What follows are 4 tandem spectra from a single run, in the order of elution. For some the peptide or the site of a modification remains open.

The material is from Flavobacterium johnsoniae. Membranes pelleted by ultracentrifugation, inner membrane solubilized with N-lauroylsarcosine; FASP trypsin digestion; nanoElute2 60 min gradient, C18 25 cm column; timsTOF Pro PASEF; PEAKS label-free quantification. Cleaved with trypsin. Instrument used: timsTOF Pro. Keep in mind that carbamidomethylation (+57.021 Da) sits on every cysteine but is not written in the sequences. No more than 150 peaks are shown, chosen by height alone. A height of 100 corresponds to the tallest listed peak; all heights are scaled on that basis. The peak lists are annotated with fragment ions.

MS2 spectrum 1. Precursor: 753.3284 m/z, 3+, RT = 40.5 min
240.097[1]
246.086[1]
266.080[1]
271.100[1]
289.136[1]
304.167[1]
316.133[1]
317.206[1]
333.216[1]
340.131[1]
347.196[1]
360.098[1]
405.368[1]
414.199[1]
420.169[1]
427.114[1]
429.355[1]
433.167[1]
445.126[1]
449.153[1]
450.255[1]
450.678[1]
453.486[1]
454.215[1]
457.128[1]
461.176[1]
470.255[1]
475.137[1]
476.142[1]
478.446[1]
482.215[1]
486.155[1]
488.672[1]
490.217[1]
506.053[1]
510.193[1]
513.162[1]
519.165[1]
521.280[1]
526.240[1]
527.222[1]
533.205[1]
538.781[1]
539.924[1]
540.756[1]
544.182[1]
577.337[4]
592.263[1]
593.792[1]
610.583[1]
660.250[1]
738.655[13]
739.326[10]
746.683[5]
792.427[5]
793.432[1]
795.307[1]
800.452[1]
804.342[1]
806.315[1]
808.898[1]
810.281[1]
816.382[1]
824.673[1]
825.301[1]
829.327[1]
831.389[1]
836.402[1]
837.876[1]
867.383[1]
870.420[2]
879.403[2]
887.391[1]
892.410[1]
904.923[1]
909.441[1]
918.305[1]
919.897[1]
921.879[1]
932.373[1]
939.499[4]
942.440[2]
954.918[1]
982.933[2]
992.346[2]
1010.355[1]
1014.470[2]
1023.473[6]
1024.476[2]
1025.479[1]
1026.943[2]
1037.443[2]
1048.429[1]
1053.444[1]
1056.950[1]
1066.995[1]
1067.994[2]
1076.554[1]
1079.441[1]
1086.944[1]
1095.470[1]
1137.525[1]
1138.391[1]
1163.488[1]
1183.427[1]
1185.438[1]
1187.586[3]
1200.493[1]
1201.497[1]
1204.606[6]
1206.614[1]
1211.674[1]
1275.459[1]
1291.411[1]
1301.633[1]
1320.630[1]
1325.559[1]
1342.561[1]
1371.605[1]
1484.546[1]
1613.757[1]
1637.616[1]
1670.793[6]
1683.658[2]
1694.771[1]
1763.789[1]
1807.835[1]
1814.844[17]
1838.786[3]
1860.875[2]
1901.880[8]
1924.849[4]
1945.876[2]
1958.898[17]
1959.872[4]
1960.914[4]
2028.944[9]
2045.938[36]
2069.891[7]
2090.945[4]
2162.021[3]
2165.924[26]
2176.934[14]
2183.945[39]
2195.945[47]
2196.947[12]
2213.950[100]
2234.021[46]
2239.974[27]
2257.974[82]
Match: no peptide assigned
Neutral mass: 2256.963 Da

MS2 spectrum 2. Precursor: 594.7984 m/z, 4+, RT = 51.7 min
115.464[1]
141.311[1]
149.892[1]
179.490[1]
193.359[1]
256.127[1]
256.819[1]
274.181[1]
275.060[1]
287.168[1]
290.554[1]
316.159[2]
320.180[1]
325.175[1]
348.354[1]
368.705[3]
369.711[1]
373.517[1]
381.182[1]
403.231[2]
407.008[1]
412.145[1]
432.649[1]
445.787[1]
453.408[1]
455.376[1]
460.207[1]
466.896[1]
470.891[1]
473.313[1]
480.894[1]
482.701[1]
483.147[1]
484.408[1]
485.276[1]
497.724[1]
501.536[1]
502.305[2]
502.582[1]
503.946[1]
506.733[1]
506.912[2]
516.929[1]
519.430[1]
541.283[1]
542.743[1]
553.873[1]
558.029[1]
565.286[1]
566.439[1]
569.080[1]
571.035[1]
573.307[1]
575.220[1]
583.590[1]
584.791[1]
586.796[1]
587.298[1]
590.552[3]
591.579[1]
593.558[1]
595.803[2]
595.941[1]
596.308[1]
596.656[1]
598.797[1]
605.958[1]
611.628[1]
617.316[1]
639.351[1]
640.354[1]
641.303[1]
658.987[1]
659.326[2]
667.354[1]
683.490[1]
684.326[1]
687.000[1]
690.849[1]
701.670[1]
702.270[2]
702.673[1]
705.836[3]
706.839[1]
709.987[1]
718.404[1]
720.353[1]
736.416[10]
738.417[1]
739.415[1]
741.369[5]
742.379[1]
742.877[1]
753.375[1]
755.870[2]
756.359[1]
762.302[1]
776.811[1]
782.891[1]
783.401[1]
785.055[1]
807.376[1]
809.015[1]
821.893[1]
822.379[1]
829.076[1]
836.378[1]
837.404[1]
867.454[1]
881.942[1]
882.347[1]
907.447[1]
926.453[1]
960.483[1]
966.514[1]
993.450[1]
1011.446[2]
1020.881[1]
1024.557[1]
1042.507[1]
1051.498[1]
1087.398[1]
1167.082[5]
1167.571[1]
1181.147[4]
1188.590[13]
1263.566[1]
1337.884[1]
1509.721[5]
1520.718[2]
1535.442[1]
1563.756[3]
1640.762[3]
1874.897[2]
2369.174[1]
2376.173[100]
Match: unidentified
Neutral mass: 2375.164 Da

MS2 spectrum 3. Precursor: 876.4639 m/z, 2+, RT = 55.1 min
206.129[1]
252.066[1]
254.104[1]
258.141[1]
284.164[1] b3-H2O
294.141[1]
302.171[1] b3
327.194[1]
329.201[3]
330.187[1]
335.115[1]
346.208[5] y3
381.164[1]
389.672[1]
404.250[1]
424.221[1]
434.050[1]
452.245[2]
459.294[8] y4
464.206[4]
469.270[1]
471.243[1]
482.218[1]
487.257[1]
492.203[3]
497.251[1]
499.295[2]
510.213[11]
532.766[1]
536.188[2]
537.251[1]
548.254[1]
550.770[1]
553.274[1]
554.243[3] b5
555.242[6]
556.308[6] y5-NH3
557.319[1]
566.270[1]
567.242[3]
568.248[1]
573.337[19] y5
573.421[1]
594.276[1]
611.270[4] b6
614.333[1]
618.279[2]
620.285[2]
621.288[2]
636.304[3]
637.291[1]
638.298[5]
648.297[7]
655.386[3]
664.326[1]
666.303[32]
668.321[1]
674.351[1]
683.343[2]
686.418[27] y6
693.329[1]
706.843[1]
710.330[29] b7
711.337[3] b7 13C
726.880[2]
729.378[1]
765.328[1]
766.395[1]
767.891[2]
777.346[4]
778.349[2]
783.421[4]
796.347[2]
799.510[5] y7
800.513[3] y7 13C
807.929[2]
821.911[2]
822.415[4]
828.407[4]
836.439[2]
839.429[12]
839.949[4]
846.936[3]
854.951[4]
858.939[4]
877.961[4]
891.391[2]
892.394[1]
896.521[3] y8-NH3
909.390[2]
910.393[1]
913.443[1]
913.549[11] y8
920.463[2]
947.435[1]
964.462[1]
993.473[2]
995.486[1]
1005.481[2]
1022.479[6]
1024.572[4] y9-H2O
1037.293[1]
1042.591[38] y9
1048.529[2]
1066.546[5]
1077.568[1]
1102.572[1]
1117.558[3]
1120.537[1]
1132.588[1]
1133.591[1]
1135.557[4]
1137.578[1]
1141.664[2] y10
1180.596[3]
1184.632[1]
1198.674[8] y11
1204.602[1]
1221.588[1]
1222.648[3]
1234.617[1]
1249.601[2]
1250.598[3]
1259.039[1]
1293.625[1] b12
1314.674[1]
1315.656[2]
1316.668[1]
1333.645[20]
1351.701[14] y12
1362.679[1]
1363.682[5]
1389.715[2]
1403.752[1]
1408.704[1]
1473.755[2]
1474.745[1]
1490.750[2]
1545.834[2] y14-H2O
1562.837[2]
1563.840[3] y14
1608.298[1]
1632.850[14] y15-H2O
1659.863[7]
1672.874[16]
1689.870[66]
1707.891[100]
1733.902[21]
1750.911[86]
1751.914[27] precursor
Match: TSLVEGVENILNLQAK plus an aluminium ion in place of three protons (+23.958 Da), site not determined (0.90)
Organism: Flavobacterium johnsoniae
Neutral mass: 1750.913 Da

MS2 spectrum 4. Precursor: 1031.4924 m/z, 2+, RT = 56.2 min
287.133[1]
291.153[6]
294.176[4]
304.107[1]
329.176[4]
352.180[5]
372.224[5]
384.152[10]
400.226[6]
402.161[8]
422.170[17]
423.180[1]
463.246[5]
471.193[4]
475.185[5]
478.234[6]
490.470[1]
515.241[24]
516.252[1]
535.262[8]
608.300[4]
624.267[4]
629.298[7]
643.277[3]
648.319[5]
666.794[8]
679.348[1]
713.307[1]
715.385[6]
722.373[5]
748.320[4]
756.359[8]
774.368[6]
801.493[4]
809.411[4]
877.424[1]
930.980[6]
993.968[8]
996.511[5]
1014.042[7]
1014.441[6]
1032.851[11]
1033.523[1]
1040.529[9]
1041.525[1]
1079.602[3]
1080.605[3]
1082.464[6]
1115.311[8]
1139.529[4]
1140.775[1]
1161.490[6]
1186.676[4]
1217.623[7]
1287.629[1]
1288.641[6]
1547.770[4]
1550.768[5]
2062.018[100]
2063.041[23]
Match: unassigned
Neutral mass: 2060.970 Da